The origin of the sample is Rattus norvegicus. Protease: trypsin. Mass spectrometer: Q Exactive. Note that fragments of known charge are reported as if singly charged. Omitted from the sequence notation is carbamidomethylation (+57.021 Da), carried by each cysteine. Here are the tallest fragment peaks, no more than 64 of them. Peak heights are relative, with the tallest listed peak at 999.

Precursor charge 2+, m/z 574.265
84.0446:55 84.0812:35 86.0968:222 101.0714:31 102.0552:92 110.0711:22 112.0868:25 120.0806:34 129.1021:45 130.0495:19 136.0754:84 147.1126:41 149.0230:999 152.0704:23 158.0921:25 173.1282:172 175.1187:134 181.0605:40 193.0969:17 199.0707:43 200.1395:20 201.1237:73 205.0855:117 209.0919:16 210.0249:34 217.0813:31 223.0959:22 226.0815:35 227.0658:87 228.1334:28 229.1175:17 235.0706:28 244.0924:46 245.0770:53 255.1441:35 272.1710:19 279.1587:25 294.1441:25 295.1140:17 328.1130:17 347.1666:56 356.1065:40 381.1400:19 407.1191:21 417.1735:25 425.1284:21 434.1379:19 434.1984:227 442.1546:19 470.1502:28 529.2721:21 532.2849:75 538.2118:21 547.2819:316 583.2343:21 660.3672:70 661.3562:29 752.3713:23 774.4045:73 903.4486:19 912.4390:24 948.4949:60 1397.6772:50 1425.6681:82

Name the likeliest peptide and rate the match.
EDENILSGDR, confident, 99%

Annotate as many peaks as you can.
175.1187 y1; 347.1666 y3; 434.1984 y4; 547.2819 y5; 660.3672 y6; 774.4045 y7; 903.4486 y8; 245.0770 b2; 158.0921 y1-NH3; 417.1735 y4-NH3; 529.2721 y5-H2O; 227.0658 b2-H2O; 356.1065 b3-H2O; 470.1502 b4-H2O; 583.2343 b5-H2O; 102.0552 a1; 217.0813 a2; 84.0446 Imm-E-H2O; 86.0968 Imm-L/I; 112.0868 Imm-R-NH3

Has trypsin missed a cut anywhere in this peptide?
Zero missed sites.